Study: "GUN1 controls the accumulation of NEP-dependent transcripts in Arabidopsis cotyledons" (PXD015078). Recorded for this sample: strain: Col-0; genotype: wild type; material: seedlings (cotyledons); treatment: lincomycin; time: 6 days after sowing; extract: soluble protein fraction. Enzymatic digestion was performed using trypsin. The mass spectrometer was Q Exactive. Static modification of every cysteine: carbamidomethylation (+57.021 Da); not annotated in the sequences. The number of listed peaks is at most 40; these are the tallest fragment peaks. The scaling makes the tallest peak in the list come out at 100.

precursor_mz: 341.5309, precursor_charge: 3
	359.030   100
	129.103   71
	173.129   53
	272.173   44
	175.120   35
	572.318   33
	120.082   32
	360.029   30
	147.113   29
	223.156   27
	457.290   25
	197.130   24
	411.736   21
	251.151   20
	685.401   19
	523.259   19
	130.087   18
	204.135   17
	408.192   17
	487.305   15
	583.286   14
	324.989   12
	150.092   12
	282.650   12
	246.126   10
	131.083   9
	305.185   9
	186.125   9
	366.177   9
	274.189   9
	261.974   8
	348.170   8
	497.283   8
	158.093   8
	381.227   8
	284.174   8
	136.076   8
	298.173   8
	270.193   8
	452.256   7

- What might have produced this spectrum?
  * TVHLN[+0.9840]GKPR	99%

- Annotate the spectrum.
  y1-NH3 158.093, a2 173.129, y1 175.120, y2 272.173, internal-HLN[+0.9840] 366.177, y7^2 411.736, y4 457.290, y5 572.318, y6 685.401

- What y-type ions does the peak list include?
  y1, y2, y4, y5, y6 and y7.

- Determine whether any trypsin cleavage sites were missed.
  None present.

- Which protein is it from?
  Protease Do-like 7 (DEGP7, Q8RY22), residues 1055 to 1063 (shared; other genes: 4).